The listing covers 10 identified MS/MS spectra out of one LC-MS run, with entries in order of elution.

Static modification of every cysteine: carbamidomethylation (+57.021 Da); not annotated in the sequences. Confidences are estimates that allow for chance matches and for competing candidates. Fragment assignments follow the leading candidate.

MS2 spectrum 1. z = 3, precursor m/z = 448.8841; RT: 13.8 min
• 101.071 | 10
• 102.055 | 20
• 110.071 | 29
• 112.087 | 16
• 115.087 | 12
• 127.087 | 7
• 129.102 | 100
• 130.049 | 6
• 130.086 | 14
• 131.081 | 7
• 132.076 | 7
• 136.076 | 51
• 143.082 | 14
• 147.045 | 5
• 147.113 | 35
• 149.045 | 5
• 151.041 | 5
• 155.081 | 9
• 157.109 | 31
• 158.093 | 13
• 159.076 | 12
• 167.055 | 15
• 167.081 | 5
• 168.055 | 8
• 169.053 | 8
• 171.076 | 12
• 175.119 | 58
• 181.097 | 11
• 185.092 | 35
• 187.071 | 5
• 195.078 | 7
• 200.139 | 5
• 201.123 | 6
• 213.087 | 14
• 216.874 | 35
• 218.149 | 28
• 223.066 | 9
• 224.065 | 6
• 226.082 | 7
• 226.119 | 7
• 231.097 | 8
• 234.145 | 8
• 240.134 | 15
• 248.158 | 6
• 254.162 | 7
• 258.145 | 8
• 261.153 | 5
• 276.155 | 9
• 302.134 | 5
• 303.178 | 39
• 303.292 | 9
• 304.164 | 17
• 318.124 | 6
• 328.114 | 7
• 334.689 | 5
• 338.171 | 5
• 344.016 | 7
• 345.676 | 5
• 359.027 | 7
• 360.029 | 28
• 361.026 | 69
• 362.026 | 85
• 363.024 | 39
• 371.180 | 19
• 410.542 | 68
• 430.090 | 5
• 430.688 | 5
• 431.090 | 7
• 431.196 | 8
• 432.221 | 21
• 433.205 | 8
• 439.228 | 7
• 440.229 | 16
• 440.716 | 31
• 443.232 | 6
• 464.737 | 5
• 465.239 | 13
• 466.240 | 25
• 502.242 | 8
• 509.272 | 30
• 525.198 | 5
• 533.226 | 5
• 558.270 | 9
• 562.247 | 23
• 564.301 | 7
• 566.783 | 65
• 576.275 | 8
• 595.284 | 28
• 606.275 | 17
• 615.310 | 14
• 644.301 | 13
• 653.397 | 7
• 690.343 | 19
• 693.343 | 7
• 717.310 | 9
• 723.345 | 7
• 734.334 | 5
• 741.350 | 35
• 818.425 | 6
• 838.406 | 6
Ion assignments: 101.071 (imm Q); 102.055 (imm E); 112.087 (imm R-NH3); 157.109 (y1-H2O); 158.093 (y1-NH3); 175.119 (y1); 185.092 (a2); 195.078 (b2-H2O); 213.087 (b2); 304.164 (y2); 328.114 (b3); 345.676 (y5²⁺); 410.542 (y10³⁺); 433.205 (y3); 465.239 (y7-NH3²⁺); 509.272 (y8²⁺); 558.270 (y9-NH3²⁺); 562.247 (y4); 566.783 (y9²⁺); 615.310 (y10²⁺); 690.343 (y5)
Sequence: DPDAQKKEEER (almost certain)
Share of listed intensity explained: 29%
Neutral mass: 1343.630 Da
Probable second peptide in the scan: RPPDEQR (2+), giving 254.162 (b2); 303.178 (y2); 432.221 (y3); 466.240 (b4); 595.284 (b5); 644.301 (y5); 723.345 (b6); 741.350 (y6)

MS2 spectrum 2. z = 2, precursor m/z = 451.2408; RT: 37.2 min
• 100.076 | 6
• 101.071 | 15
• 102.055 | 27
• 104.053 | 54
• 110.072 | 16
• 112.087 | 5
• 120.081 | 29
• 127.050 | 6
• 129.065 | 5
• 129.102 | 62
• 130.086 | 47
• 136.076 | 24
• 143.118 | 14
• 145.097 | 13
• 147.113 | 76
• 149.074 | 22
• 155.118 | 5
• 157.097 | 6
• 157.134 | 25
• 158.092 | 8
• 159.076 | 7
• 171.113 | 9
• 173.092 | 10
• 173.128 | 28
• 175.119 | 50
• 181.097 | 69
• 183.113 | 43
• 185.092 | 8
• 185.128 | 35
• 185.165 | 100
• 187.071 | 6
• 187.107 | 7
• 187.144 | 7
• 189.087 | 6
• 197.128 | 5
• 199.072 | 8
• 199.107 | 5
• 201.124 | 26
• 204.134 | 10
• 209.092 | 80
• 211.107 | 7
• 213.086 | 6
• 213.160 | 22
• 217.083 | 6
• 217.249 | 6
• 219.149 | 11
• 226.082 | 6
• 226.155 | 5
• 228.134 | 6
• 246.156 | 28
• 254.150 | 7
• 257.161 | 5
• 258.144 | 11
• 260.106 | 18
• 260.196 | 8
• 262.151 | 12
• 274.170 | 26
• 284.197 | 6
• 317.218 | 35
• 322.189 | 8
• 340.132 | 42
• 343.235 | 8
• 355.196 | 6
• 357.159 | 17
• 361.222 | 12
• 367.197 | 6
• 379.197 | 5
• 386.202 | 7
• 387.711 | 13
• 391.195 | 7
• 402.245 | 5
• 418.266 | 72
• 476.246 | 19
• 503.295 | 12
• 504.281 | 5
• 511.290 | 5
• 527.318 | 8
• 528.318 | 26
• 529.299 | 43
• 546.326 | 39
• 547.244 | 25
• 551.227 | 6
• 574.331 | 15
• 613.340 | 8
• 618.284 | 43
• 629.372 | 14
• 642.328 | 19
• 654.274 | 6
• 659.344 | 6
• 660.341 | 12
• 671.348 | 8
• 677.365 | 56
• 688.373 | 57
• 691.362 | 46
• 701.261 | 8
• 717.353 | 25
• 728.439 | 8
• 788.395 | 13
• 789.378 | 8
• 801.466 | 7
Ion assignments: 102.055 (imm E); 112.087 (imm R-NH3); 157.134 (a2); 158.092 (y1-NH3); 175.119 (y1); 185.128 (b2); 246.156 (y2); 284.197 (b3); 547.244 (y5); 618.284 (y6); 717.353 (y7); 788.395 (y8)
Sequence: LAVAGEDAR (highly likely)
Share of listed intensity explained: 15%
Neutral mass: 900.467 Da
Probable second peptide in the scan: EPMQTGIK (2+), giving 147.113 (y1); 260.196 (y2); 317.218 (y3); 418.266 (y4); 546.326 (y5); 677.365 (y6)

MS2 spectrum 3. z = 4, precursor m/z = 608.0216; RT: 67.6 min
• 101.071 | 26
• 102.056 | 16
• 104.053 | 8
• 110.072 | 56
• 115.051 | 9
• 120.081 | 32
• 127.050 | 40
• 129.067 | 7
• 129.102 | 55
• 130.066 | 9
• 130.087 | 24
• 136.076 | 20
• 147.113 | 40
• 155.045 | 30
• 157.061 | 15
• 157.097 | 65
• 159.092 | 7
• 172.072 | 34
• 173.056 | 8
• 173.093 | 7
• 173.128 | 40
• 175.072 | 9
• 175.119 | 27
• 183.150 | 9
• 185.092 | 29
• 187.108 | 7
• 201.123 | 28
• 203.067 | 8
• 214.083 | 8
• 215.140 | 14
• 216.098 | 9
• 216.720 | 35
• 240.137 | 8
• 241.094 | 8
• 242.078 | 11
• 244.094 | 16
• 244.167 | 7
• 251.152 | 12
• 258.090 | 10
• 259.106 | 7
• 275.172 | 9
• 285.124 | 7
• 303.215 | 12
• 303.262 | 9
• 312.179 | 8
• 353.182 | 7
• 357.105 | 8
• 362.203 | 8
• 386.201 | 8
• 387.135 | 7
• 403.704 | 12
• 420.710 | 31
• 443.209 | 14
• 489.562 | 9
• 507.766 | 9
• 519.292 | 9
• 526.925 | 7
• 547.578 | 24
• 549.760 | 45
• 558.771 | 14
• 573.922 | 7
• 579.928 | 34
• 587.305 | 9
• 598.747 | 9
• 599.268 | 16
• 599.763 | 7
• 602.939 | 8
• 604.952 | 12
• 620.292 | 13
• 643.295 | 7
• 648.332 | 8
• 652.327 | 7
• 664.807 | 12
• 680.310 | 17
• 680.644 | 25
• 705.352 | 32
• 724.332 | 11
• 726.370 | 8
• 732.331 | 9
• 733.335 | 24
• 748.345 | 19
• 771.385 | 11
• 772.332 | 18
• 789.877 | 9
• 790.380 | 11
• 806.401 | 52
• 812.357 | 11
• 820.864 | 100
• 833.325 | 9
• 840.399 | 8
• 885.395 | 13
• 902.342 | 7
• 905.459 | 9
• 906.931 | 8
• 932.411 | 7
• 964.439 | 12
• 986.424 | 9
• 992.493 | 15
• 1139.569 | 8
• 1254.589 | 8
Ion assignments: 101.071 (imm Q); 102.056 (imm E); 110.072 (imm H); 120.081 (imm F); 129.102 (y1-H2O); 130.087 (y1-NH3); 147.113 (y1); 155.045 (b2-NH3); 172.072 (b2); 173.093 (y3-NH3²⁺); 241.094 (b3-H2O); 242.078 (b3-NH3); 259.106 (b3); 275.172 (y2); 357.105 (b4-NH3); 362.203 (y3); 443.209 (y7²⁺); 526.925 (y13³⁺); 604.952 (y15³⁺); 620.292 (y5); 643.295 (y16³⁺); 664.807 (y11²⁺); 724.332 (y18³⁺); 733.335 (y12²⁺); 748.345 (y6); 789.877 (y13²⁺); 790.380 (y13²⁺ 13C); 885.395 (y7); 906.931 (y15²⁺); 964.439 (y16²⁺)
Sequence: GNSDQDSFLHENSLHQEESQK (almost certain)
Share of listed intensity explained: 32%
Neutral mass: 2428.057 Da
Probable second peptide in the scan: SPPCEDFSVTGESEKR (3+), giving 175.119 (y1); 185.092 (b2); 303.215 (y2); 519.292 (y4); 648.332 (y5); 705.352 (y6); 806.401 (y7); 992.493 (y9); 1139.569 (y10); 1254.589 (y11)

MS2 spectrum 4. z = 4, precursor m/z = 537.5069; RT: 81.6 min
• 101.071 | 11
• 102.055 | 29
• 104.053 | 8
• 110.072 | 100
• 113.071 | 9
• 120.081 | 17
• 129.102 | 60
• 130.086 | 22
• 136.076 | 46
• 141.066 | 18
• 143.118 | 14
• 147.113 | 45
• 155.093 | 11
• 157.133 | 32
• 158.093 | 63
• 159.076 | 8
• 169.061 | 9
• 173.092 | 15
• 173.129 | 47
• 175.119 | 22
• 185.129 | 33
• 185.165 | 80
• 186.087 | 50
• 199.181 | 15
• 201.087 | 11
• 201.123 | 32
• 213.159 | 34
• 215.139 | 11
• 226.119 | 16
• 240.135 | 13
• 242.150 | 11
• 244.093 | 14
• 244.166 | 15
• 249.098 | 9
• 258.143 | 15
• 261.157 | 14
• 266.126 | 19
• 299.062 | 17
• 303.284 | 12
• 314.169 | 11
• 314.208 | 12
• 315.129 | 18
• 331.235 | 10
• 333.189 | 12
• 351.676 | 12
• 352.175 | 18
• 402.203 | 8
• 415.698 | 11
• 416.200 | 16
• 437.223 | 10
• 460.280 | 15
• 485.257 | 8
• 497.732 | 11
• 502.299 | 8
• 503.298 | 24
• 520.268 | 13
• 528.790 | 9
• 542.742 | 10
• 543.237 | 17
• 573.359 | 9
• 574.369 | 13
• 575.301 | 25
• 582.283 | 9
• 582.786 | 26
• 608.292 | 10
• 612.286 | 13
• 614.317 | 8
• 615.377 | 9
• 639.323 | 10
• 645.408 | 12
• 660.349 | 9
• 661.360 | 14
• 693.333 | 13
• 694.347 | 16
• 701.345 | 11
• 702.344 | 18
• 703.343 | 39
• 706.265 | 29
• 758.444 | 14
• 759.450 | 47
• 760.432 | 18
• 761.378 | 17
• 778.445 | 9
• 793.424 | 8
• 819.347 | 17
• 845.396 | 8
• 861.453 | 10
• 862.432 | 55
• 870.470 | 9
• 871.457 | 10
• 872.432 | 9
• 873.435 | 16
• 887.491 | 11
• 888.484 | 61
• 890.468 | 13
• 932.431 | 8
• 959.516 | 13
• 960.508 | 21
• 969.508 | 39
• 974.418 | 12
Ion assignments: 101.071 (imm Q); 102.055 (imm E); 104.053 (imm M); 110.072 (imm H); 129.102 (y1-H2O); 130.086 (y1-NH3); 147.113 (y1); 542.742 (y9-H2O²⁺); 543.237 (y9-NH3²⁺); 608.292 (y10²⁺); 614.317 (y5); 706.265 (b5); 819.347 (b6); 845.396 (y7); 932.431 (b7)
Sequence: MRECELLLQECAHQTTK (highly likely)
Share of listed intensity explained: 19%
Neutral mass: 2145.998 Da
Probable second peptide in the scan: HQAQIDHYLGLANK (3+), giving 261.157 (y2); 266.126 (b2); 502.299 (y5); 615.377 (y6); 693.333 (b6); 778.445 (y7)

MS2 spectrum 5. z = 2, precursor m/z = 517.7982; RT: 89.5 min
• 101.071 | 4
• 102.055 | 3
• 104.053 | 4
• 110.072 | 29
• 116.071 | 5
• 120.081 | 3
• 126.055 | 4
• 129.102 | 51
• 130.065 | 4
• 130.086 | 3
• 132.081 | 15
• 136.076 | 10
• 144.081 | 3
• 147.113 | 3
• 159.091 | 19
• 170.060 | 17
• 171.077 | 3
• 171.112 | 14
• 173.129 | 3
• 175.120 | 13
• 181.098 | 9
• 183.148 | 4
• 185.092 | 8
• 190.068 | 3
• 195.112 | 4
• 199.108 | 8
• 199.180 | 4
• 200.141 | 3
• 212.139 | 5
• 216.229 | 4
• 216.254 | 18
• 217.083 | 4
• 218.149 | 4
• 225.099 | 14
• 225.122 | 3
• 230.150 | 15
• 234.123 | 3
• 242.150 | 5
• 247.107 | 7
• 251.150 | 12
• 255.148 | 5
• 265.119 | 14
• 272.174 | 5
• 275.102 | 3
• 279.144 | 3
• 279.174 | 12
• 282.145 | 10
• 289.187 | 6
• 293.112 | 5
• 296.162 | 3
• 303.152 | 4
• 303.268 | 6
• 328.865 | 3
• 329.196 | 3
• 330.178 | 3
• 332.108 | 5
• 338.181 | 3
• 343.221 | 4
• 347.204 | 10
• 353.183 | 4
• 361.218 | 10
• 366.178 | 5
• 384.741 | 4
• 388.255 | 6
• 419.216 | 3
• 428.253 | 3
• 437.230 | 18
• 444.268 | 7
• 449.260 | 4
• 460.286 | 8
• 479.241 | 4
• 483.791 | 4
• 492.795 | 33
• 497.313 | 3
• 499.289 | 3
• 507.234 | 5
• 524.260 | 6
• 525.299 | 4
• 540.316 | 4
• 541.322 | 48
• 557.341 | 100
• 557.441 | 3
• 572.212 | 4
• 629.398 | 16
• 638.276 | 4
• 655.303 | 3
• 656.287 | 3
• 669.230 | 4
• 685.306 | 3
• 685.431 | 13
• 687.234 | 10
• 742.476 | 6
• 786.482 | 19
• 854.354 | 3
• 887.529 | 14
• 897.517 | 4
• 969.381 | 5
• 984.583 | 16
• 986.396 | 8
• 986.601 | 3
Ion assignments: 101.071 (imm Q); 102.055 (a1); 129.102 (y1-H2O); 130.086 (y1-NH3); 136.076 (imm Y); 147.113 (y1); 200.141 (y2-H2O); 218.149 (y2); 265.119 (a2); 275.102 (b2-H2O); 289.187 (y3); 293.112 (b2); 388.255 (y4); 499.289 (y5-NH3); 629.398 (y6); 742.476 (y7)
Sequence: EYIIQVAAK (highly likely)
Share of listed intensity explained: 16%
Neutral mass: 1033.582 Da

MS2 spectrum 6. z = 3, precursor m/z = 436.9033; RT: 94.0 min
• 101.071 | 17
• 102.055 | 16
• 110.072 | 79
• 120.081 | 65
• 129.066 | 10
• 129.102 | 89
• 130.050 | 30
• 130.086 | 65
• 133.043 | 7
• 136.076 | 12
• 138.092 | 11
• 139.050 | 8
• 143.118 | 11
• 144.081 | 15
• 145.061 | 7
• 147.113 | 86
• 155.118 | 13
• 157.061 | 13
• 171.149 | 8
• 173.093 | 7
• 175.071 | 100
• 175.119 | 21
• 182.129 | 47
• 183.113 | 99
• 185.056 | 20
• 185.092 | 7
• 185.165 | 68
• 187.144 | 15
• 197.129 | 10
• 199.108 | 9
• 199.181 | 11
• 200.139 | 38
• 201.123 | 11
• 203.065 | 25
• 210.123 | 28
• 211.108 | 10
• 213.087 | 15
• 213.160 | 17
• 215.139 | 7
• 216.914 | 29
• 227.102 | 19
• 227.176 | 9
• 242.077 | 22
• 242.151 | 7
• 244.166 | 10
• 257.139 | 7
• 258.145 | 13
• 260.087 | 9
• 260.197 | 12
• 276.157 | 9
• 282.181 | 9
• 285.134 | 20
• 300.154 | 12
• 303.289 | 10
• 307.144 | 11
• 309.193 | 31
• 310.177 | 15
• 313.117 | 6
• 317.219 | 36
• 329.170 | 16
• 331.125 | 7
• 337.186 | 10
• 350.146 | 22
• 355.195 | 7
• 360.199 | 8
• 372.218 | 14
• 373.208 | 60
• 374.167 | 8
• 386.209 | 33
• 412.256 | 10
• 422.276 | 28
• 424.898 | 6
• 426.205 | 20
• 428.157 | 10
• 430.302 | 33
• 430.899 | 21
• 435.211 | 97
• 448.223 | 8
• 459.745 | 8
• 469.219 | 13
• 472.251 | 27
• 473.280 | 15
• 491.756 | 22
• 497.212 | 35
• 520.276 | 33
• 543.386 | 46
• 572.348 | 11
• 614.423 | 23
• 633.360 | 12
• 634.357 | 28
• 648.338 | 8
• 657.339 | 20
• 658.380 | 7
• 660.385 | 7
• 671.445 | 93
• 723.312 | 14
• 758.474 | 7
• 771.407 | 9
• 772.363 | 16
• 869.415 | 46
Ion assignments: 101.071 (a1); 102.055 (imm E); 110.072 (imm H); 120.081 (imm F); 129.102 (y1-H2O); 130.086 (y1-NH3); 147.113 (y1); 200.139 (a2); 210.123 (b2-H2O); 211.108 (b2-NH3); 258.145 (y2-H2O); 276.157 (y2); 309.193 (b3-H2O); 310.177 (b3-NH3); 329.170 (y5²⁺); 350.146 (int. PDH); 355.195 (y3-H2O); 373.208 (y3); 386.209 (b7-H2O²⁺); 422.276 (b4-H2O); 426.205 (y7-H2O²⁺); 430.899 (precursor-H2O³⁺); 435.211 (y7²⁺); 459.745 (b8-H2O²⁺); 491.756 (y8²⁺); 497.212 (int. PDHF); 520.276 (y4); 634.357 (b6-H2O); 657.339 (y5); 723.312 (int. PDHFPE); 771.407 (b7-H2O); 772.363 (y6); 869.415 (y7)
Sequence: QVVLPDHFPEK (almost certain)
Share of listed intensity explained: 47%
Neutral mass: 1307.688 Da
Probable second peptide in the scan: DSGALLGLK (2+), giving 203.065 (b2); 260.087 (b3); 260.197 (y2); 317.219 (y3); 331.125 (b4); 430.302 (y4); 543.386 (y5); 614.423 (y6); 671.445 (y7); 758.474 (y8)

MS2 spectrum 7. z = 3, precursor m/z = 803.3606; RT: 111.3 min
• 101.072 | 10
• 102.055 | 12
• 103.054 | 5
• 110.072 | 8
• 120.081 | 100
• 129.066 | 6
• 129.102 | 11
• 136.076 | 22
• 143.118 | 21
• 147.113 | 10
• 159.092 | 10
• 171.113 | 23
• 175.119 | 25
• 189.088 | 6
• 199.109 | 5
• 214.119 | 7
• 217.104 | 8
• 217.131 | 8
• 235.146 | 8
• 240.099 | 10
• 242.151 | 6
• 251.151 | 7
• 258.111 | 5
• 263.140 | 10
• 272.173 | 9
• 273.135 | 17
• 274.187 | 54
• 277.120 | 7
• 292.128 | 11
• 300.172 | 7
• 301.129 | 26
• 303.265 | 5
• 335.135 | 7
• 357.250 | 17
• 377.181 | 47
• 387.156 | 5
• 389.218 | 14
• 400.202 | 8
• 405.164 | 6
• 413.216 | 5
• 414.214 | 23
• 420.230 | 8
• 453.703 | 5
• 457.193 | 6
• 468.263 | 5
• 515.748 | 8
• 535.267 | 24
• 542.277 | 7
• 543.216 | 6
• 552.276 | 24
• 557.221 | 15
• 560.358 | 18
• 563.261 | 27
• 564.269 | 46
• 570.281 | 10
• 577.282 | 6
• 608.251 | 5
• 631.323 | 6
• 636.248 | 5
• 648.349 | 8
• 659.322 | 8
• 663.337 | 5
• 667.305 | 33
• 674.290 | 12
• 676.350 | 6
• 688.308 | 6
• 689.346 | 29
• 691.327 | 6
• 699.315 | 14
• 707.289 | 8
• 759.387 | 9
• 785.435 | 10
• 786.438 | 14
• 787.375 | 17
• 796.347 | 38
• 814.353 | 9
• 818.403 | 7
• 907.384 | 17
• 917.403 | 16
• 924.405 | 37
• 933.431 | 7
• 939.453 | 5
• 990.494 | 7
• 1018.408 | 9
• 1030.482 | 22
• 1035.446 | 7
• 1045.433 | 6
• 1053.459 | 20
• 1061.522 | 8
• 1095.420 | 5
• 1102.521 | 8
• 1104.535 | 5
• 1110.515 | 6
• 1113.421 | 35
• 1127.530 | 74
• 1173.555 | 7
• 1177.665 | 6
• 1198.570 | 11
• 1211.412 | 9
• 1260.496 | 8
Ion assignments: 110.072 (imm H); 120.081 (imm F); 129.102 (y1-H2O); 143.118 (a2); 147.113 (y1); 171.113 (b2); 292.128 (int. SGF); 405.164 (int. TSTD); 420.230 (y3); 515.748 (y8²⁺); 564.269 (y9²⁺); 636.248 (int. PSCSGF); 818.403 (y6); 917.403 (y16²⁺); 933.431 (y7); 1030.482 (y8); 1045.433 (b11-H2O); 1110.515 (y9-NH3); 1127.530 (y9); 1198.570 (y10)
Sequence: VATSTDPSCSGFAPPDFNHCLK (highly likely)
Share of listed intensity explained: 29%
Neutral mass: 2407.060 Da

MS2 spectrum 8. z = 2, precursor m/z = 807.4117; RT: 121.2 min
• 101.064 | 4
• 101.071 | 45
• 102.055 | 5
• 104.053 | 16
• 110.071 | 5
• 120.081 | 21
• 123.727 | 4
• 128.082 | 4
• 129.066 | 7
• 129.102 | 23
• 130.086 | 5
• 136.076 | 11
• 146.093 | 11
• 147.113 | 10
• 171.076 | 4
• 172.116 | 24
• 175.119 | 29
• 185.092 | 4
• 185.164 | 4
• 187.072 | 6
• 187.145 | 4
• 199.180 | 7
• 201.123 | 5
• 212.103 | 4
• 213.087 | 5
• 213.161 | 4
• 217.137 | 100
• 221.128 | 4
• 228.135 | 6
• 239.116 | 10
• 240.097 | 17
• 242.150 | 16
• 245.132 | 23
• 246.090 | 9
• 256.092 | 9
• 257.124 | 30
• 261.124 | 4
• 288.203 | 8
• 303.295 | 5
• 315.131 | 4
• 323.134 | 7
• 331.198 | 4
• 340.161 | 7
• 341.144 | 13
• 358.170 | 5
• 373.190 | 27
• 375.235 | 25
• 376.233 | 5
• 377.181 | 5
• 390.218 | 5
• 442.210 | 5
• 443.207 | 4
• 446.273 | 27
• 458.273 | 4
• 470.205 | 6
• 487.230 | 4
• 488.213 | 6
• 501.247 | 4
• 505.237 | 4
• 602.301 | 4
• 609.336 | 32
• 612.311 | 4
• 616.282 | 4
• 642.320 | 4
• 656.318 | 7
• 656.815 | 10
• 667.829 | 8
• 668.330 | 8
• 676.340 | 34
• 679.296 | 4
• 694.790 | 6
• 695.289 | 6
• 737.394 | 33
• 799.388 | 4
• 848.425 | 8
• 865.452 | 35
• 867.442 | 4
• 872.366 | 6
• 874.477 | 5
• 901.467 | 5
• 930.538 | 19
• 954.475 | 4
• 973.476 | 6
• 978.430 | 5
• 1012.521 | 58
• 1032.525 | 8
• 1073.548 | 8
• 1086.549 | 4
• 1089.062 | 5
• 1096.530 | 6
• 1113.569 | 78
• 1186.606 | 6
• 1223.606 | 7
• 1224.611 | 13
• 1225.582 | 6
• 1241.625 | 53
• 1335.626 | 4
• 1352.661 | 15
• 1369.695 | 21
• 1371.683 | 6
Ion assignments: 101.071 (imm Q); 104.053 (imm M); 120.081 (imm F); 136.076 (imm Y); 175.119 (y1); 201.123 (int. SL); 217.137 (a2); 242.150 (int. IQ); 245.132 (b2); 257.124 (int. QQ); 288.203 (y2); 340.161 (int. QQT-H2O); 358.170 (int. QQT); 373.190 (b3); 375.235 (y3); 377.181 (int. QTF); 446.273 (y4); 501.247 (b4); 505.237 (int. QQTF); 602.301 (b5); 609.336 (y5); 612.311 (y10-H2O²⁺); 676.340 (y11-H2O²⁺); 737.394 (y6); 848.425 (y7-NH3); 865.452 (y7); 1012.521 (y8); 1113.569 (y9); 1223.606 (y10-H2O); 1224.611 (y10-NH3); 1241.625 (y10); 1352.661 (y11-NH3); 1369.695 (y11)
Sequence: MIQQTFQQYASLR (almost certain)
Share of listed intensity explained: 65%
Neutral mass: 1612.809 Da

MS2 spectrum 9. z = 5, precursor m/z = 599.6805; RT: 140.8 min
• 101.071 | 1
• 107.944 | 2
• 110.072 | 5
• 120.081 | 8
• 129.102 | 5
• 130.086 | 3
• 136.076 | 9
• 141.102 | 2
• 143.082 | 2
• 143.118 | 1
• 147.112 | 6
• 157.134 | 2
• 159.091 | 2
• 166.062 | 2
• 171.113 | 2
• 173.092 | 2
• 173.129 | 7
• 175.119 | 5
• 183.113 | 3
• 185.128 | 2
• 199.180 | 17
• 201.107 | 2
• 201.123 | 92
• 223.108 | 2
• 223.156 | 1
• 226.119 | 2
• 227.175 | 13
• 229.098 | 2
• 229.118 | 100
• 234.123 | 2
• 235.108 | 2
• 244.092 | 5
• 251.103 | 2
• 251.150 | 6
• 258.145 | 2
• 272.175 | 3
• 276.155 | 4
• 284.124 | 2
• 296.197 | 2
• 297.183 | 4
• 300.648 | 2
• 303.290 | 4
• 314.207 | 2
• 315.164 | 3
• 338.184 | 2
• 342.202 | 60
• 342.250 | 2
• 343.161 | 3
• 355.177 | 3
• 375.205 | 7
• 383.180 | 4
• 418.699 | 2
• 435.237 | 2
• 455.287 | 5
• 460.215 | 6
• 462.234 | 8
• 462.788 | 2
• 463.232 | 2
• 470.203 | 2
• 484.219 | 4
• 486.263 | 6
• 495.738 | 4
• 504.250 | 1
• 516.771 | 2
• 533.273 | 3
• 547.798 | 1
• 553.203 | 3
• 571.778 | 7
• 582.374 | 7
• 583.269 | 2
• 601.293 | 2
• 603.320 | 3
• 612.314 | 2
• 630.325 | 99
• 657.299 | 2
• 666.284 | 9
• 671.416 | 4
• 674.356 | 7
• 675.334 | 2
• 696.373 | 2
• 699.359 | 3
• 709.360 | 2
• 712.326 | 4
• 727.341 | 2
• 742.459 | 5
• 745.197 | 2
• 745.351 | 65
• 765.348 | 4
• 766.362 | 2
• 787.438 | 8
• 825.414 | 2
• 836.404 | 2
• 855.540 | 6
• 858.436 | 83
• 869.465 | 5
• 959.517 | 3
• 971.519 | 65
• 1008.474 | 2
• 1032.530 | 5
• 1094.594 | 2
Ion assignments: 101.071 (imm Q); 110.072 (imm H); 120.081 (imm F); 129.102 (y1-H2O); 130.086 (y1-NH3); 136.076 (imm Y); 147.112 (y1); 223.156 (a2); 251.150 (b2); 300.648 (y5²⁺); 338.184 (b3); 435.237 (y8²⁺); 463.232 (y4); 516.771 (y9²⁺); 583.269 (y5-NH3); 657.299 (b6-H2O); 699.359 (y6); 869.465 (y8); 1032.530 (y9)
Sequence: LHSYSSPTFCDHCGSLLYGLVHQGMK (highly likely)
Share of listed intensity explained: 8%
Neutral mass: 2993.366 Da

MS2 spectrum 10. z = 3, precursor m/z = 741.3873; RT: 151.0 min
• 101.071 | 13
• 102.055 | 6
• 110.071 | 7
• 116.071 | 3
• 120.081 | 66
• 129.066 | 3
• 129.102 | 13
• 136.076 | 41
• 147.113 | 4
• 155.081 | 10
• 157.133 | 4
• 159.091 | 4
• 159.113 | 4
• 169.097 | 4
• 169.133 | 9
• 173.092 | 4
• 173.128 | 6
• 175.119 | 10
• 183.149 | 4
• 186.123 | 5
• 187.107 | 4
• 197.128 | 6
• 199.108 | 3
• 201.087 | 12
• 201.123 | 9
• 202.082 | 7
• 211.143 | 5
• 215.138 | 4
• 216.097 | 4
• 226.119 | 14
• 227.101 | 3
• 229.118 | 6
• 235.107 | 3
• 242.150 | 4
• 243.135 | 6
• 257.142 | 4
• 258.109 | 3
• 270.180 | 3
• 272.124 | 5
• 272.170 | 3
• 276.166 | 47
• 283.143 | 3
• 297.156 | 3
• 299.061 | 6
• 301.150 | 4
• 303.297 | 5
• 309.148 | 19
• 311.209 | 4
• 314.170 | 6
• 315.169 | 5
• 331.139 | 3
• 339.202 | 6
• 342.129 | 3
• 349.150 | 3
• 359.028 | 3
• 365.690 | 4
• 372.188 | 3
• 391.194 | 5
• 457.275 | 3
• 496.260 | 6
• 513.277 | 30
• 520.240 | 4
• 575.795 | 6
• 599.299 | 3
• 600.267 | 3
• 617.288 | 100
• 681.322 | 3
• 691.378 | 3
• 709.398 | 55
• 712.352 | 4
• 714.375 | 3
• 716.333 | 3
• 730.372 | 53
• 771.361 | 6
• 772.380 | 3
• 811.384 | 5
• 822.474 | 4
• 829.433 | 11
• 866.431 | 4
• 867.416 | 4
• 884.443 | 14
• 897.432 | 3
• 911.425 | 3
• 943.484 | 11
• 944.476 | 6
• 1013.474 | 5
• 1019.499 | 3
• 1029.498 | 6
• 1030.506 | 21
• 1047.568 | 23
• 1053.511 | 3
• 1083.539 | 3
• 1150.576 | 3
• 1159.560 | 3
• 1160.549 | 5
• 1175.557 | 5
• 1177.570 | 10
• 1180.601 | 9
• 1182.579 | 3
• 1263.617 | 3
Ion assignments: 101.071 (imm Q); 102.055 (imm E); 120.081 (imm F); 173.092 (a2); 175.119 (y1); 201.087 (b2); 226.119 (int. PGA); 242.150 (int. GAL); 257.142 (y5²⁺); 314.170 (b3); 339.202 (int. PGAL); 513.277 (y5); 709.398 (y7); 772.380 (b7-H2O); 1175.557 (b10)
Sequence: AELFESLQEQPGALPVPGPSR (highly likely)
Share of listed intensity explained: 26%
Neutral mass: 2221.140 Da
Probable second peptide in the scan: VSQGLNGDLYFSNVLPEDTR (3+), giving 187.107 (b2); 276.166 (y2); 372.188 (b4); 391.194 (y3); 520.240 (y4); 617.288 (y5); 730.372 (y6); 771.361 (b8); 884.443 (b9); 943.484 (y8)

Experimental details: Species sampled: Homo sapiens. The sample: material: brain tissue; clinical group: idiopathic Parkinson's disease. The protease here was trypsin. Fragmentation by HCD; spectra measured on Q Exactive HF.